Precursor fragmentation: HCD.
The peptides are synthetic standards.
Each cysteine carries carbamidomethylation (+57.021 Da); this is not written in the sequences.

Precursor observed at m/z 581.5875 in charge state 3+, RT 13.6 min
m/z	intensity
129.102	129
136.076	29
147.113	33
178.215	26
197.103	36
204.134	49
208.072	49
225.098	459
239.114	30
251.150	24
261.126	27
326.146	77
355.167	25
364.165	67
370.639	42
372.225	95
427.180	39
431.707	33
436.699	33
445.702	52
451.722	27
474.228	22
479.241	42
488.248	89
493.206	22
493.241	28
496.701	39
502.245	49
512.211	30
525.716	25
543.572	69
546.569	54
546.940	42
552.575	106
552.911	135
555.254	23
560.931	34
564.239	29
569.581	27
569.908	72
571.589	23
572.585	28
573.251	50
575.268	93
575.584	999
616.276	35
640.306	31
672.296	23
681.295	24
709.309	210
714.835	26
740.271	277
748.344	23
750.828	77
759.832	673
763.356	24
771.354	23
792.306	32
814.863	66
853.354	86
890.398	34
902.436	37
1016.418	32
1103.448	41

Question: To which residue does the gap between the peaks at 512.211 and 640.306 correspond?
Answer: The residue mass of lysine (K) is 128.095, which matches the gap of 128.095.

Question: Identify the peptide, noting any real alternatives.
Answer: SHTGEKSYICSECGK - almost certain

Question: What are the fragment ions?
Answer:
129.102  y1-H2O
136.076  immonium Y
147.113  y1
197.103  a2
204.134  y2
225.098  b2
239.114  int(HT)
326.146  b3
355.167  b7-H2O++
364.165  y3
370.639  y6++
427.180  y7++
436.699  b8-H2O++
445.702  b8++
493.206  y4
493.241  b9-H2O++
502.245  b9++
512.211  b5
552.575  y14+++
552.911  y14+++ isotope
573.251  b10-H2O++
575.584  prec-H2O+++
616.276  y10++
640.306  b6
681.295  b12-H2O++
709.309  y12++
740.271  y6
750.828  y13-H2O++
759.832  y13++
853.354  y7
890.398  b8
1016.418  y8
1103.448  y9